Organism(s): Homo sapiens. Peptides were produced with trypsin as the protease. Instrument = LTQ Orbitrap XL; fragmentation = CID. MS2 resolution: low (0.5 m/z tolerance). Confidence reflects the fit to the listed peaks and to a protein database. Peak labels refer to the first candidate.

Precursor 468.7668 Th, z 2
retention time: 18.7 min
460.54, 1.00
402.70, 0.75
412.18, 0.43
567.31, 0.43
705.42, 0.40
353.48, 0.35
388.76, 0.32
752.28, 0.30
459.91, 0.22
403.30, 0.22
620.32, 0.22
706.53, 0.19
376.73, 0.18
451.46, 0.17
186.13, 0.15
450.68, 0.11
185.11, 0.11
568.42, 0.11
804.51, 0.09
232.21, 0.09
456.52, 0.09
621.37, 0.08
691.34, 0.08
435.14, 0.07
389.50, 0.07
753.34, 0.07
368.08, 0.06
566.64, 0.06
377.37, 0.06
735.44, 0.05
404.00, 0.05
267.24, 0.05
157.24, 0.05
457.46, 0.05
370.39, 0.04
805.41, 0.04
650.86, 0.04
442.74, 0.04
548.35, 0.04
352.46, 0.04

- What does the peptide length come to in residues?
  9 residues long.

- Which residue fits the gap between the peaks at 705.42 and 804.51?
  The distance between the peaks is 99.09, which fits the residue mass of valine (V), 99.07.

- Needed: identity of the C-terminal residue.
  N, asparagine.

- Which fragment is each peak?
  y2 +VN (232.21), y5 +PTH (567.31), y7 +GK (752.28), y7^2 (376.73), y8^2 +A (412.18), b2 +LA (185.11), b4 +GK (370.39), b7 +PTH (705.42), b7^2 (353.48), b8 +V (804.51), b8^2 (402.70), y7-17 (735.44), a2 (157.24), p-18^2 (459.91), b7 13C (706.53), y7 13C (753.34)

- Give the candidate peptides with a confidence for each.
  1. LAGKPTHVN | 0.99

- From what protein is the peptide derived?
  Isoform 1 of Immunoglobulin heavy constant alpha 1 (IGHA1, P01876-1), residues 332 to 340.

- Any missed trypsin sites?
  The peptide contains none.

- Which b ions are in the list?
  b2, b4, b7 and b8.

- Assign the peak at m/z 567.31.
  The peak at m/z 567.31 is y5: the last 5 residues (PTHVN), charge 1+.